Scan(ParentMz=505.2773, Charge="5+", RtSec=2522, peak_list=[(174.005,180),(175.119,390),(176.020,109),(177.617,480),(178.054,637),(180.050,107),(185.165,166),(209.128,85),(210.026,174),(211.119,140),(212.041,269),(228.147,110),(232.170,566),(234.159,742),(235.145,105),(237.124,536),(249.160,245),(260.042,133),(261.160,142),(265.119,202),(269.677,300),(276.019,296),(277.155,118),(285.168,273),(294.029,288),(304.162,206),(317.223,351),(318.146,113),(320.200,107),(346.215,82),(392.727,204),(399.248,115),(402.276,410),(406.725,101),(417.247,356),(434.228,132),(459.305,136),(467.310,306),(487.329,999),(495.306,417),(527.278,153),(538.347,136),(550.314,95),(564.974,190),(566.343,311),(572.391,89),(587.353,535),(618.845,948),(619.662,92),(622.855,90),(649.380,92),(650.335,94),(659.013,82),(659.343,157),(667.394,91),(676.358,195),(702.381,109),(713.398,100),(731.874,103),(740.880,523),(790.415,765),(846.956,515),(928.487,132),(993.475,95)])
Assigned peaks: y1 (175.12); y2 (304.16); y3 (417.25); y3++ (209.13); y5 (587.35); y6 (702.38); y9++ (550.31); y10++ (618.85); y11++ (676.36); y12++ (740.88); y14++ (846.96); y14+++ (564.97); y15++ (928.49); b2 (228.15); b3 (285.17); b5 (495.31); b6 (566.34); b7 (667.39); b14++ (790.42); b14+++ (527.28); y12-H2O++ (731.87); b2-NH3 (211.12); b7-H2O (649.38); b8-H2O++ (406.73); a5 (467.31); a6 (538.35); int(TY-CO) (237.12); int(YL-CO) (249.16); int(TY) (265.12); int(YL) (277.16)
Possible sequences:
1. ARGPIATYLVEDHRQLDGLLER	99%
Formula: C110H180N34O34; Calculated mass: 2521.3401 Da; Precursor mass error: +4.0 ppm; Bond coverage: 16 of 21; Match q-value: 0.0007; Species: Candidatus Nitrospira; Residues whose order the peaks leave open: A1-R2, P4-I5, L9-V10, Q15-L16, G18-L19

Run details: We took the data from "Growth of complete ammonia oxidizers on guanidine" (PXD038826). The material is from Candidatus Nitrospira inopinata. The digestion used trypsin. The measurements used Q Exactive HF as the mass spectrometer and HCD for fragmentation.